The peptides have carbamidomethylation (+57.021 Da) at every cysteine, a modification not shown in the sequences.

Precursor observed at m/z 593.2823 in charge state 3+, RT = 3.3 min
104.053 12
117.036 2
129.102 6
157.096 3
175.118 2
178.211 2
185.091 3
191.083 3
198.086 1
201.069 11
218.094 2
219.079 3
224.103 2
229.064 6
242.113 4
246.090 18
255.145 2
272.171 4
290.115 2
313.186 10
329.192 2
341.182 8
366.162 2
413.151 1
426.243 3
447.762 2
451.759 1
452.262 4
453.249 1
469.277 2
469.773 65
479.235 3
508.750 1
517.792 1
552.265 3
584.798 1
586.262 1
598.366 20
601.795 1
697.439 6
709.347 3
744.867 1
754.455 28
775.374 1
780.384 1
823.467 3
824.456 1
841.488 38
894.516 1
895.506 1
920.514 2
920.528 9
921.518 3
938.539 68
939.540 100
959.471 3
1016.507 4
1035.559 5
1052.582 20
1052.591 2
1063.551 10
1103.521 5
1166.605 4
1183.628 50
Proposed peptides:
1. M[+15.9949]AAAGGTVSGPSSACKPGR (prob. 90%)
Modifications: oxidation on M1
Elemental formula: C70H120N24O26S2
Precursor mass error: +0.2 ppm
Cleavages seen: 10 of 18
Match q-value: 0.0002
Residues the ladder does not order: M1-A2, G5-T7, P11-S12, S13-K16, P17-G18
Assignments:
104.053 → immonium M
175.118 → y1
191.083 → a2
201.069 → b2-H2O
219.079 → b2
290.115 → b3
329.192 → y3
508.750 → y10²⁺
552.265 → y11²⁺
601.795 → y12²⁺
709.347 → y15²⁺
744.867 → y16²⁺
775.374 → y7
780.384 → y17²⁺
959.471 → y9
1016.507 → y10
1103.521 → y11

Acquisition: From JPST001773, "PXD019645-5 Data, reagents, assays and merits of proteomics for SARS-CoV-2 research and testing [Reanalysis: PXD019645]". The peptides come from proteins digested with trypsin. Analysis was carried out on Orbitrap Fusion Lumos.